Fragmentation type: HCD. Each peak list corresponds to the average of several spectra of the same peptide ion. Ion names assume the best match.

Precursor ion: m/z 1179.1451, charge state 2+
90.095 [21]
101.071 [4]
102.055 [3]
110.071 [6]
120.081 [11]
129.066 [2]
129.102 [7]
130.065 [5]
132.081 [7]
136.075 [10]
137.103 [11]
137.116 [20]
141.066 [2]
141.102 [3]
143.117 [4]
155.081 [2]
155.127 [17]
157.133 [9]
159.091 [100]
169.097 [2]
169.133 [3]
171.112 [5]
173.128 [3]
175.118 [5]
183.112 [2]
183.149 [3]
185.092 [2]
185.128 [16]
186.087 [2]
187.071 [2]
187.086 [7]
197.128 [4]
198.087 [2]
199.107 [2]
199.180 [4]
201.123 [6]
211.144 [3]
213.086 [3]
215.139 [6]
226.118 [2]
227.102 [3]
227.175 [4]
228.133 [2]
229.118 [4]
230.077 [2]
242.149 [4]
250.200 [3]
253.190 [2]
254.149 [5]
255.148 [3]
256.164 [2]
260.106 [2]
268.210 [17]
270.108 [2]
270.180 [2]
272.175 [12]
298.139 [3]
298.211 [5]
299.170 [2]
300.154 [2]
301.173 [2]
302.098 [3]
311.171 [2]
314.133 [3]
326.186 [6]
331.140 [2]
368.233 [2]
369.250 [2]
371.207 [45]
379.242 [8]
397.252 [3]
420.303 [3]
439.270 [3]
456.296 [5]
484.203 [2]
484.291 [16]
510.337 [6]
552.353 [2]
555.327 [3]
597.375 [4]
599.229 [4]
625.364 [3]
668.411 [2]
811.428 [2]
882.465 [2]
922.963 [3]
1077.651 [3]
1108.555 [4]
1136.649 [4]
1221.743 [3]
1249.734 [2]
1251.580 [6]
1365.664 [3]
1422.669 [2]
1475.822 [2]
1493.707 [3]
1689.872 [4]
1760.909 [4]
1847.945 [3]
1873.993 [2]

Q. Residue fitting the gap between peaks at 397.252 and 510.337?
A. The spacing comes out at 113.085. That corresponds to leucine or isoleucine (L/I), residue mass 113.084.

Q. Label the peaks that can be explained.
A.
m/z 101.071: internal AG-CO
m/z 102.055: E immonium
m/z 129.066: internal AG
m/z 137.116: y1-H2O
m/z 155.127: y1
m/z 157.133: a2
m/z 159.091: W immonium
m/z 183.149: internal LP-CO
m/z 185.128: b2
m/z 187.071: internal GE
m/z 199.107: internal PE-CO
m/z 199.180: internal LL-CO
m/z 201.123: internal DL-CO
m/z 211.144: internal LP
m/z 227.102: internal PE
m/z 227.175: internal LL
m/z 229.118: internal DL
m/z 242.149: internal LAG
m/z 250.200: y2-H2O
m/z 254.149: internal SR[Label:13C(6)15N(4)]
m/z 268.210: y2
m/z 298.139: internal PEA
m/z 298.211: internal LLA
m/z 302.098: internal GED
m/z 371.207: b3
m/z 379.242: y3-H2O
m/z 397.252: y3
m/z 456.296: a4
m/z 484.203: internal PEAGE
m/z 484.291: b4
m/z 510.337: y4
m/z 597.375: b5
m/z 599.229: internal PEAGED
m/z 625.364: y5
m/z 668.411: b6
m/z 811.428: y7
m/z 882.465: y8
m/z 1108.555: y10
m/z 1136.649: b11
m/z 1221.743: a12
m/z 1249.734: b12
m/z 1475.822: b14
m/z 1689.872: y16
m/z 1760.909: y17
m/z 1847.945: b18
m/z 1873.993: y18

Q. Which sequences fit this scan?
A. ALWLLAGSASR[Label:13C(6)15N(4)]LPEAGEDLELK[Label:13C(6)15N(2)]
Confidence: 0.99

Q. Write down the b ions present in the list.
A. b2, b3, b4, b5, b6, b11, b12, b14 and b18.

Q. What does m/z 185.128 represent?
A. The signal at m/z 185.128 corresponds to b2, namely the first 2 residues (AL), charge 1+.

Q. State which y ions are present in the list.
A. y1, y2, y3, y4, y5, y7, y8, y10, y16, y17 and y18.

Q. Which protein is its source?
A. tRNA-modifying protein YgfZ (ygfZ, P0ADE8), residues 247 to 268.